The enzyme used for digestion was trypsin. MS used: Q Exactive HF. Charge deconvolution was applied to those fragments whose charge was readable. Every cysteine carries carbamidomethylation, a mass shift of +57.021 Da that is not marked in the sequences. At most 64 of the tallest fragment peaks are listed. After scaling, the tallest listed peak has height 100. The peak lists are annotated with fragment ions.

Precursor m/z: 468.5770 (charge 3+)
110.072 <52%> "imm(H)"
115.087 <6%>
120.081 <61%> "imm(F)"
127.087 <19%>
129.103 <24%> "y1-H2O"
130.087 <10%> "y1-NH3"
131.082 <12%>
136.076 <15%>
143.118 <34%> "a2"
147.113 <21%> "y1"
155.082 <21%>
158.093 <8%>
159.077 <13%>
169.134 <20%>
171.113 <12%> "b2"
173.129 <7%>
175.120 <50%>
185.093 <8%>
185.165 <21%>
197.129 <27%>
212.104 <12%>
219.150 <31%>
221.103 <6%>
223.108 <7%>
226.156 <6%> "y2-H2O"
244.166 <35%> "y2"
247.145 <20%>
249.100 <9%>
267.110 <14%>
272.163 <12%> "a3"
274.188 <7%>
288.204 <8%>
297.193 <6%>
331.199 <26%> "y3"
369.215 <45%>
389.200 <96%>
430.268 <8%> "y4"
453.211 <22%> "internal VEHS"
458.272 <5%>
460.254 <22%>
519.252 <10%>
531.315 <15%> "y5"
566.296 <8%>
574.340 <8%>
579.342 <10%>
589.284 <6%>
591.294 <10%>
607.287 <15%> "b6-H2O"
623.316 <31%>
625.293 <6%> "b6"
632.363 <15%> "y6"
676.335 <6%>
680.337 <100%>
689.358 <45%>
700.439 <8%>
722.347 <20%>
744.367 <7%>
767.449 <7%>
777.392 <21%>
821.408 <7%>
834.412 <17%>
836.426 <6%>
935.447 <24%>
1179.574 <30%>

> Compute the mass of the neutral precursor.
Taking the proton mass 1.00728 off the m/z and then multiplying by 3 gives 1402.709 Da.

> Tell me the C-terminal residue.
Lysine, i.e. K.

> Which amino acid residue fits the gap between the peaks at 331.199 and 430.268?
Difference 99.069, in line with valine (V) (residue mass 99.068).

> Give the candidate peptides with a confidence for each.
AVEHSTFTTVSPK
Confidence: firm